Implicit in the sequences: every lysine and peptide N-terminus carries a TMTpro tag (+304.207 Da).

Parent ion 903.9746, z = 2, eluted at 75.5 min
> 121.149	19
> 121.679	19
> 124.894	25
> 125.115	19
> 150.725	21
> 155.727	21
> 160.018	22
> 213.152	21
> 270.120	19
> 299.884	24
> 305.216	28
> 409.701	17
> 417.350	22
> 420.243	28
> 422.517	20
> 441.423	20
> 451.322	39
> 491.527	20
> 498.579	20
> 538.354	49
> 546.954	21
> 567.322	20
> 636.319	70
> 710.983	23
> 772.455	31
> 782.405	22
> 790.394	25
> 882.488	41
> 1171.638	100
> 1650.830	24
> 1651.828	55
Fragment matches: y1 = 451.322 | y2 = 538.354 | y4 = 772.455 | y9 = 1171.638 | b1 = 420.243 | b3 = 636.319 | b5 = 790.394 | cleaved tag = 305.216
Top hit: DSEPGSSASFSK
Posterior probability: 0.99
Alternative assignments: none in contention
Formula: C65[13C]14H125N15[15N]4O28
Monoisotopic mass: 1805.9293 Da
Mass error: +3.0 ppm
Cleavages seen: 6 of 11
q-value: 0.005
Precursor neutral mass: 1805.935 Da

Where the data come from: The sample originates from Mus musculus. Sample conditions: run type: fraction series; material: hippocampus; fraction: 34. Enzyme: trypsin. How were the spectra acquired? On Orbitrap Exploris 480, using HCD.